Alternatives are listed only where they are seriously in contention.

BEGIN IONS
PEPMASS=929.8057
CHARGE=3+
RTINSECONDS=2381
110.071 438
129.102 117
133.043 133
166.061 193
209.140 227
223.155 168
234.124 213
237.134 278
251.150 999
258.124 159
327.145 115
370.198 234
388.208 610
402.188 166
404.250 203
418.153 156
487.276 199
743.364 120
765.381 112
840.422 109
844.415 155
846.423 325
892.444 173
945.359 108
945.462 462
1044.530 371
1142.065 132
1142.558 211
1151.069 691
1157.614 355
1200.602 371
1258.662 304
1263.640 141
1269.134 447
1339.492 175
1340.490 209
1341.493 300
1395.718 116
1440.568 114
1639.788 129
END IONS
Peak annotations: 404.250 = y4 | 743.364 = y7 +SHD | 844.415 = y8 +T | 945.462 = y9 +T | 1044.530 = y10 +V | 1157.614 = y11 +L | 1258.662 = y12 +T | 1395.718 = y13 +H | 1639.788 = y15 +DE | 1151.069 = y21++ | 1200.602 = y22++ +V | 1269.134 = y23++ +H | 846.423 = y23+++ | 251.150 = b2 +LH | 388.208 = b3 +H | 487.276 = b4 +V | 1263.640 = b11 | 765.381 = b13++ +EH | 129.102 = y1-H2O | 1142.065 = y21-H2O++ | 1142.558 = y21-NH3++ | 370.198 = b3-H2O | 223.155 = a2 | 209.140 = int. HV-CO | 237.134 = int. HV | 110.071 = imm H
Match: LHHVSSLAW(+3.99)LDEHTLVTTSHDASVK 80%; else something else 20%
Neutral mass: 2786.395 Da

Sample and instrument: Biological source: Homo sapiens. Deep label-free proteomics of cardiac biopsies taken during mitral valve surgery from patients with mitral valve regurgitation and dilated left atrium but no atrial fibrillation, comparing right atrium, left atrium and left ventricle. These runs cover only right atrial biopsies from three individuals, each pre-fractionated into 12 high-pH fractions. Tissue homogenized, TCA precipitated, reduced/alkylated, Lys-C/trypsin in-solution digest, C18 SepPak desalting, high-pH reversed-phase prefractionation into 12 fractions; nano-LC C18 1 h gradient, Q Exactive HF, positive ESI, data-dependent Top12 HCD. Digestion enzyme: trypsin. Note that fragmentation was by HCD.